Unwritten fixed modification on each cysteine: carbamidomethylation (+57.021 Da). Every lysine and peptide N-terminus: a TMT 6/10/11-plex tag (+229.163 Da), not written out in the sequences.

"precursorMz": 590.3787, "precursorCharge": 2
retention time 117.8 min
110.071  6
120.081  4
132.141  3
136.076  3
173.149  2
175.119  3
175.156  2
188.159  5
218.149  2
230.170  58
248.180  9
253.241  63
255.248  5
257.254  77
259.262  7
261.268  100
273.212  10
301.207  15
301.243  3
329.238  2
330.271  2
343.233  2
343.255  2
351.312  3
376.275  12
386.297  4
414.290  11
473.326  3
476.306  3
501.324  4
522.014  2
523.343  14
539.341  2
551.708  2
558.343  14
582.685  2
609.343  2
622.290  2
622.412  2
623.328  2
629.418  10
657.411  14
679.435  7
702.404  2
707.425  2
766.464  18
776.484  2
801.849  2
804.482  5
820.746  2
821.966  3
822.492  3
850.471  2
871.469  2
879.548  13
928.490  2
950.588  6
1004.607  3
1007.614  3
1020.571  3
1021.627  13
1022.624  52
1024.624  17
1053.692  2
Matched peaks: 376.275 (y(1)) | 523.343 (y(2)) | 622.412 (y(3)) | 679.435 (y(4)) | 766.464 (y(5)) | 879.548 (y(6)) | 301.207 (b(1)) | 414.290 (b(2)) | 501.324 (b(3)) | 558.343 (b(4)) | 657.411 (b(5)) | 804.482 (b(6)) | 273.212 (a(1)) | 386.297 (a(2)) | 473.326 (a(3)) | 629.418 (a(5)) | 776.484 (a(6)) | 120.081 (immonium F) | 230.170 (tag ion)
Best candidate: ALSGVFK (99%)
Share of listed intensity explained: 34% | Source protein: YTH domain-containing protein 1 (MGAL_10B021696, A0A8B6BS58) | Protein positions: 373-379 | Observed mass: 1178.743 Da | Order not shown by the fragments: none

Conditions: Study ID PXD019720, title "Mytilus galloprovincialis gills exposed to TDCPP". The sample under study is from Mytilus galloprovincialis. The sample: run type: fraction series; material: gills; mixed conditions: control, solvent control (acetone) and TDCPP 10 µg/L at 7 and 28 days; extract: high pH reversed-phase peptide fraction; fraction: fraction 8. Protease used: trypsin. The measurements were made on LTQ Orbitrap Elite.